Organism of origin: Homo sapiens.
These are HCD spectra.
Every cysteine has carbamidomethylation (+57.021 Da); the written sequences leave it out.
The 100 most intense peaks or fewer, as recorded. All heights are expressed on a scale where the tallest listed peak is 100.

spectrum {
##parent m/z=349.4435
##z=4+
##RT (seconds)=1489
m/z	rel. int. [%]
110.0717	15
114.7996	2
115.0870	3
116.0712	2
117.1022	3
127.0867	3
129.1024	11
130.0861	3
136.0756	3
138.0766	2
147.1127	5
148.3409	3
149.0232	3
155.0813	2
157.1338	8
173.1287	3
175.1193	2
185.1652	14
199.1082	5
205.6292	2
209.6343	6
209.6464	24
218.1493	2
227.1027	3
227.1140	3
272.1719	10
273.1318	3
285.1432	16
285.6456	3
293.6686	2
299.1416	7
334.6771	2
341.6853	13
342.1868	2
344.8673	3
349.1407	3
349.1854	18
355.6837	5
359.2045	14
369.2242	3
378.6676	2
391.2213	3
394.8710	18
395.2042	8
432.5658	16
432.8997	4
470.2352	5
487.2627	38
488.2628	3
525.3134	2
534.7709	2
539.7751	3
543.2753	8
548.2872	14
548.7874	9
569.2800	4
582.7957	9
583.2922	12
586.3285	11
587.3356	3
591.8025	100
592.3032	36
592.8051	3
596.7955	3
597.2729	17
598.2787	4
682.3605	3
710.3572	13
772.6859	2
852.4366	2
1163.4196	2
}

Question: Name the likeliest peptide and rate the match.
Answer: VISSREHVQSRP
Conf.: secure

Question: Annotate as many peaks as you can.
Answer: 110.0717 = Imm-H, 116.0712 = y1, 185.1652 = a2, 272.1719 = y2, 293.6686 = y5^2, 359.2045 = y3, 394.8710 = y10^3, 395.2042 = y10^3 isotope, 432.5658 = y11^3, 432.8997 = y11^3 isotope, 470.2352 = y4-NH3, 487.2627 = y4, 488.2628 = y4 isotope, 525.3134 = b5-H2O, 539.7751 = y9-NH3^2, 548.2872 = y9^2, 548.7874 = y9^2 isotope, 582.7957 = y10-H2O^2, 583.2922 = y10-NH3^2, 586.3285 = y5, 587.3356 = y5 isotope, 591.8025 = y10^2, 592.3032 = y10^2 isotope, 592.8051 = y10^2 2nd isotope, 852.4366 = y7

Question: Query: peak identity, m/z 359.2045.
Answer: m/z: 359.2045 | Ion: y3 | Description: the last 3 residues (SRP), charge 1+

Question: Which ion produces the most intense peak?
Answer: m/z 591.8025, ion y10^2, the last 10 residues (SSREHVQSRP), charge 2+.

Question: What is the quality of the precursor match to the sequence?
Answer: The calculated m/z is 349.4429, so the error is +1.6 ppm.